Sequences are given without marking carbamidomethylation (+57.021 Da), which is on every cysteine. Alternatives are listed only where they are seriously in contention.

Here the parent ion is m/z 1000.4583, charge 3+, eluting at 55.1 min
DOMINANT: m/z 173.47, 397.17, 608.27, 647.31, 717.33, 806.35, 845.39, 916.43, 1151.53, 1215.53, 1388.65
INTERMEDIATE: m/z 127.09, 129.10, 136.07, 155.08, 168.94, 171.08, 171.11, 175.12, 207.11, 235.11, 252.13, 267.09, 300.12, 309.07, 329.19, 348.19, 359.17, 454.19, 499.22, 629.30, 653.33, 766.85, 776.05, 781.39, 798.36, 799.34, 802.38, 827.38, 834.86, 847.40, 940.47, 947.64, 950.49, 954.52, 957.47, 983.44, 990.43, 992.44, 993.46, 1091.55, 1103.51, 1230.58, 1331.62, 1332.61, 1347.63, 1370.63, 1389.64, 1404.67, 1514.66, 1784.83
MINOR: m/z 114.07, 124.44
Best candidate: GPPGPPGSPGPQGFTGPP[Oxidation]GEP[Oxidation]GEAGAP[Oxidation]GAM[Oxidation]GPR (unlikely)
Measured neutral mass: 2998.353 Da
Matched peaks:
m/z 127.09: a2
m/z 155.08: b2
m/z 171.08: internal P[Oxidation]G
m/z 175.12: y1
m/z 252.13: b3
m/z 300.12: internal P[Oxidation]GE
m/z 329.19: y3
m/z 359.17: y7++
m/z 397.17: internal PP[Oxidation]GE
m/z 608.27: y13++
m/z 629.30: b8-H2O
m/z 647.31: b8
m/z 653.33: y7-CH4SO
m/z 717.33: y7
m/z 781.39: y9-CH4SO
m/z 806.35: y17++
m/z 834.86: y18++
m/z 845.39: y9
m/z 916.43: y10
m/z 1151.53: y13-CH4SO
m/z 1215.53: y13
m/z 1230.58: b14
m/z 1331.62: b15
m/z 1370.63: b16-H2O
m/z 1388.65: b16
m/z 1514.66: y16
m/z 1784.83: b20

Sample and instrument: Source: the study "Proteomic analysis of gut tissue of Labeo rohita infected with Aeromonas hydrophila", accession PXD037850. Sampled organism(s): Labeo rohita. SDS lysis, FASP trypsin digestion, C18 tip cleanup; 1 ug peptides on Easy-nLC 1200 with Orbitrap Fusion, 120 min gradient, DDA, label-free quantification. Experimental condition: material: intestine tissue; treatment: vehicle (PBS injection); time: 48 hours post infection. Digest: trypsin. Which instrument and fragmentation? Orbitrap Fusion and HCD.